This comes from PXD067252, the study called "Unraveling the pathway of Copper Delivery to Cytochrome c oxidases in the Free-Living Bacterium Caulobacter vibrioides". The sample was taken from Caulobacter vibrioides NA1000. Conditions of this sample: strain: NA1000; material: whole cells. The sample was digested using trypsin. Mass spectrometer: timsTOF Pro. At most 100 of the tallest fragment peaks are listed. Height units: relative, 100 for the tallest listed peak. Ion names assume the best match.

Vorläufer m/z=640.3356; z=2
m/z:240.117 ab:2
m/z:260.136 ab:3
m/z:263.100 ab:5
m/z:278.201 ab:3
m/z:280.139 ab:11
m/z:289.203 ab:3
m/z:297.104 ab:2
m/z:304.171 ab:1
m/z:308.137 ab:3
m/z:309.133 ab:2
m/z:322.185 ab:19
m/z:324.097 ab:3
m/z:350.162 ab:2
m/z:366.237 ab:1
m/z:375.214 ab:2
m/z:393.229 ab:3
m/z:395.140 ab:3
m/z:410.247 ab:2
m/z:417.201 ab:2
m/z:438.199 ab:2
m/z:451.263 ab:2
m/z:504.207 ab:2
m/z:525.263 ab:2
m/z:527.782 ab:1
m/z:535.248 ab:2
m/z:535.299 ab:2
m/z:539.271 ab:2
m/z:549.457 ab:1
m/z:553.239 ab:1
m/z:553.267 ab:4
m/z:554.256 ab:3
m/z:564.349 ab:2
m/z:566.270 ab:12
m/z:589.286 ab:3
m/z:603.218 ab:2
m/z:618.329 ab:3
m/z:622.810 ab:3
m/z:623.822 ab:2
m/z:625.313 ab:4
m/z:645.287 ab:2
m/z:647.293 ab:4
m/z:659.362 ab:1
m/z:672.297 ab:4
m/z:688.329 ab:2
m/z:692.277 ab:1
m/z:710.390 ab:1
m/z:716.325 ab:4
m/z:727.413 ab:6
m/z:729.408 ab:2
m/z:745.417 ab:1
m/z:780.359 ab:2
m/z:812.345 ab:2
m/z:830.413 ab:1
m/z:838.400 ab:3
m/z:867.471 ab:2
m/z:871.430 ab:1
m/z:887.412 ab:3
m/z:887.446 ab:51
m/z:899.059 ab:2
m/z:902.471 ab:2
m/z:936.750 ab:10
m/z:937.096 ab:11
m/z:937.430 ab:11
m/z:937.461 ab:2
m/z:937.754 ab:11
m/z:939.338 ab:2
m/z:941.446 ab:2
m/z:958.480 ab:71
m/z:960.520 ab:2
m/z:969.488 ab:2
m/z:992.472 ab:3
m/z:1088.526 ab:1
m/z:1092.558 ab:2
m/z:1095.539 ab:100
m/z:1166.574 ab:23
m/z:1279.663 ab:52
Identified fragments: int AHA 280.139, b3-H2O 304.171, b3 322.185, b4-H2O 375.214, b4 393.229, int AC(cam)Y 395.140, y3 451.263, b5-H2O 535.248, y4 564.349, y5-NH3 710.390, b6 716.325, y5 727.413, y6 887.446, y7-NH3 941.446, y7 958.480, b8 992.472, y8 1095.539, y9 1166.574, prec 1279.663
Assignment: LAHAC(cam)YIYIR
Estimated confidence: high
Modified residues: carbamidomethylation on C5 | Elemental formula: C59H90N16O14S | Theoretical neutral mass: 1278.6543 Da | Backbone bonds with an ion: 8 of 9 | Protein match: NADH-quinone oxidoreductase subunit F (nuoF, A0A0H3C9B9) | Residues: 121-130 | Species: Caulobacter vibrioides | Neutral mass: 1278.657 Da | Peptide ends: one end was not made by the enzyme | Order not fixed by the main ion series: I9-R10